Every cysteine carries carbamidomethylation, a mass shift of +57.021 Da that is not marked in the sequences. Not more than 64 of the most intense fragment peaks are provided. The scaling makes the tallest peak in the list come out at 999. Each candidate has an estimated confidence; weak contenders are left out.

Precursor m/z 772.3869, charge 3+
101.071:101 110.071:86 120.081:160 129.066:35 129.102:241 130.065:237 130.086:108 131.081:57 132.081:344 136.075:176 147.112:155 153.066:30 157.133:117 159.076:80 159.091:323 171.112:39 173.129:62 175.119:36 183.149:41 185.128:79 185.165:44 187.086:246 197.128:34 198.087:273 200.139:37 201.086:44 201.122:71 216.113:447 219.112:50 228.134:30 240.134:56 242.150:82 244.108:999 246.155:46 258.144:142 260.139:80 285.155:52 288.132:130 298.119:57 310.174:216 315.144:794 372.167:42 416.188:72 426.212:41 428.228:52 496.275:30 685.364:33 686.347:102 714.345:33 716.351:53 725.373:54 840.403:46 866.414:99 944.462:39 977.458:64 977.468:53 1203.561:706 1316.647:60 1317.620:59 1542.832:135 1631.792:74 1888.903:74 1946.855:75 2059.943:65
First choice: GWALGVTWQLPEHDQTSVYK - 99%
Mods: none; Monoisotopic mass: 2314.1382 Da; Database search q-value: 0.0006; Observed mass: 2314.139 Da; Residues whose order the peaks leave open: G1-W2, G5-V6, W8-Q9, P11-E12, D14-T16, S17-V18
Identified fragments: 147.112 y1; 310.174 y2; 496.275 y4; 840.403 y7; 977.468 y8; 1203.561 y10; 1316.647 y11; 866.414 y14²⁺; 944.462 y16²⁺; 244.108 b2; 315.144 b3; 428.228 b4; 685.364 b7; 129.102 y1-H2O; 130.086 y1-NH3; 714.345 y12-NH3²⁺; 1888.903 b17-H2O; 216.113 a2; 157.133 AL-CO internal; 171.112 LG internal; 173.129 VT-CO internal; 185.128 AL internal; 201.122 VT internal; 240.134 GVT-H2O internal; 242.150 QL internal; 258.144 GVT internal; 260.139 TW-CO internal; 288.132 TW internal; 101.071 immonium Q; 110.071 immonium H; 136.075 immonium Y; 159.091 immonium W

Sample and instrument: Digestion was done with trypsin. MS/MS acquired on Q Exactive. These are deconvoluted peaks, so an ion of higher charge, the precursor included, can appear at its 1+ m/z.